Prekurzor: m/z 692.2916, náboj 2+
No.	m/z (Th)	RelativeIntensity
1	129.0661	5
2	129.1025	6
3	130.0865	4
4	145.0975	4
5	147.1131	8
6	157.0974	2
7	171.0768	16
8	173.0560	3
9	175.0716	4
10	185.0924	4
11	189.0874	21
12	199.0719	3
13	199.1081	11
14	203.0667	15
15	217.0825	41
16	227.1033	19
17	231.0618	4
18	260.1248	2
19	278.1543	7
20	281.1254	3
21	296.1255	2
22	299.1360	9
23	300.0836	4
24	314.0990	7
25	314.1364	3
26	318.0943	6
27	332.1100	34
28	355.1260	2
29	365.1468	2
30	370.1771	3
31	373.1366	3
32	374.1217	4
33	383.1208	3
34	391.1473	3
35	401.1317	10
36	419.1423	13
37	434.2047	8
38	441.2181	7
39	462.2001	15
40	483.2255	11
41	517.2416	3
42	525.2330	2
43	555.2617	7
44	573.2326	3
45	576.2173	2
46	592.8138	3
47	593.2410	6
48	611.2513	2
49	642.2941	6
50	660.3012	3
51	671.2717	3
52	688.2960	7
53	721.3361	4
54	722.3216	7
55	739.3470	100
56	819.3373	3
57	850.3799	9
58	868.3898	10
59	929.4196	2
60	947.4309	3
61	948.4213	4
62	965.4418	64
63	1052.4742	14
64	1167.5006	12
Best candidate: TDDSPEPSNYMK, 99%
Modified residues: none; Precursor error: +1.9 ppm; Share of listed intensity explained: 87%; Bond coverage: 10 of 11; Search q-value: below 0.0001; Neutral mass: 1382.569 Da; Residues whose order the peaks leave open: T1-D2
Fragment ions:
129.1025  y1-H2O
130.0865  y1-NH3
147.1131  y1
157.0974  internal SP-CO
175.0716  internal DS-CO
185.0924  internal SP
189.0874  a2
199.0719  b2-H2O
199.1081  internal PE-CO
203.0667  internal DS
217.0825  b2
227.1033  internal PE
231.0618  internal DD
278.1543  y2
281.1254  internal PSN-H2O
296.1255  internal SPE-H2O
299.1360  internal PSN
300.0836  internal DDS-H2O
314.0990  b3-H2O
314.1364  internal SPE
318.0943  internal DDS
332.1100  b3
365.1468  internal SNY
370.1771  y6(2+)
391.1473  a4
401.1317  b4-H2O
419.1423  b4
441.2181  y3
462.2001  internal PSNY
483.2255  y8(2+)
525.2330  internal PEPSN
555.2617  y4
593.2410  internal PSNYM
642.2941  y5
688.2960  internal PEPSNY
721.3361  y6-H2O
722.3216  y6-NH3
739.3470  y6
850.3799  y7-H2O
868.3898  y7
947.4309  y8-H2O
948.4213  y8-NH3
965.4418  y8
1052.4742  y9
1167.5006  y10

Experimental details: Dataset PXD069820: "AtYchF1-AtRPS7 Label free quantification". The sample comes from Arabidopsis thaliana. Protease: trypsin. How were the spectra acquired? On Orbitrap Fusion Lumos, using HCD.